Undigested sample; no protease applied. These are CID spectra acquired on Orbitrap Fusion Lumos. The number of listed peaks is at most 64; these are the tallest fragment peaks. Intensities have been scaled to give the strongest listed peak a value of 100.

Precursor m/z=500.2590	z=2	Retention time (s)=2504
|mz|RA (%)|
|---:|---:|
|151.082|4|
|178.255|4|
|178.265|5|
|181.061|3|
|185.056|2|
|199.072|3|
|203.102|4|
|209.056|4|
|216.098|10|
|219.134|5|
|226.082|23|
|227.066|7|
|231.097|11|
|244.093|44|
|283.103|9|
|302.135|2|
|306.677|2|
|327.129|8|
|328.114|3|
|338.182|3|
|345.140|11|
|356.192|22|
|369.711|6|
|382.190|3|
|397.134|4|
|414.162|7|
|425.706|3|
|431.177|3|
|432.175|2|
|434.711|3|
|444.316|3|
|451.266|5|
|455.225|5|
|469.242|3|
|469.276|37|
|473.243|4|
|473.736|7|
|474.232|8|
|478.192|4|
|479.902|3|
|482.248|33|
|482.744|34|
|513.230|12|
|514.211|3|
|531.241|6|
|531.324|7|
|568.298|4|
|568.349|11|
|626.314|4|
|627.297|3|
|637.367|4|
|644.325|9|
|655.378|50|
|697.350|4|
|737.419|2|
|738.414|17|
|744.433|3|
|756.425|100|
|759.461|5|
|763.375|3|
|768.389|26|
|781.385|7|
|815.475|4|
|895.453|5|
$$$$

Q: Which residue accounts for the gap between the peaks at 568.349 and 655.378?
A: The difference is 87.029, which corresponds to serine (S), residue mass 87.032.

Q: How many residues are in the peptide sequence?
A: Residues: 9.

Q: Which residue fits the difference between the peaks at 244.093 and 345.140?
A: For a gap of 101.047, the match is threonine (T), with residue mass 101.048.

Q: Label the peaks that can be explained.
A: 219.134 y2 +SL; 356.192 y3 +H; 469.276 y4 +I; 568.349 y5 +V; 655.378 y6 +S; 756.425 y7 +T; 244.093 b2 +NE; 345.140 b3 +T; 432.175 b4 +S; 531.241 b5 +V; 644.325 b6 +I; 781.385 b7 +H; 434.711 b8^2 +S; 338.182 y3-H2O; 451.266 y4-H2O; 637.367 y6-H2O; 738.414 y7-H2O; 369.711 y7-H2O^2; 226.082 b2-H2O; 227.066 b2-NH3; 327.129 b3-H2O; 328.114 b3-NH3; 414.162 b4-H2O; 513.230 b5-H2O; 514.211 b5-NH3; 626.314 b6-H2O; 627.297 b6-NH3; 763.375 b7-H2O; 382.190 b7-H2O^2; 425.706 b8-H2O^2; 216.098 a2; 203.102 int ET-CO; 231.097 int ET

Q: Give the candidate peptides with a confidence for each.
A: NETSVIHSL (confidence 99%)

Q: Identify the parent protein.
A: Paternally-expressed gene 3 protein (PEG3, Q9GZU2), residues 947 to 955.